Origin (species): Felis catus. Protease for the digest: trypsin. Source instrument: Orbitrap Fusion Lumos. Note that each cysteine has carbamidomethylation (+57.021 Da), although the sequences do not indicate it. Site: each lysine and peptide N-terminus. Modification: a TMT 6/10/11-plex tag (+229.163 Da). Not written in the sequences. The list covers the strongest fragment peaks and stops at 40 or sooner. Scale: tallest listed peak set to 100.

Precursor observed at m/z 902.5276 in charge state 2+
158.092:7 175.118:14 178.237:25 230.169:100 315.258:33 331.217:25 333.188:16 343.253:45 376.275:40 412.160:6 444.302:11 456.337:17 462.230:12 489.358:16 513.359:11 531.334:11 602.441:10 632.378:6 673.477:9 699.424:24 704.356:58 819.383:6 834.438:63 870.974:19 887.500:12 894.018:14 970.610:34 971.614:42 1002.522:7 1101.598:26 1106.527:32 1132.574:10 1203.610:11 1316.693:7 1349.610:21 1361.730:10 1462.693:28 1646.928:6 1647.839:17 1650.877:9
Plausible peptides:
1) TISTSDPAEALIK (99%)
Modifications: only the fixed ones; Calculated monoisotopic mass: 1803.0395 Da; Error: +0.6 ppm; Matched intensity: 45%; Backbone bonds with an ion: 10 of 12; From protein: Metadherin (MTDH, A0ABI7ZI33); Order not shown by the fragments: S5-D6, P7-A8
Labelled peaks: 230.169 tag ion, 331.217 b1, 376.275 y1, 444.302 b2, 489.358 y2, 531.334 b3, 602.441 y3, 632.378 b4, 673.477 y4, 834.438 b6, 894.018 prec-NH3++, 970.610 y7, 971.614 y7 isotope, 1002.522 b8
Likely also present: ILGADTSVDLEETGR, charge 2, m/z 902.98; its peaks: 175.118 y1, 333.188 y3, 456.337 b2, 462.230 y4, 513.359 b3, 699.424 b5, 704.356 y6, 819.383 y7, 887.500 b7, 1101.598 b9, 1106.527 y10, 1349.610 y13, 1462.693 y14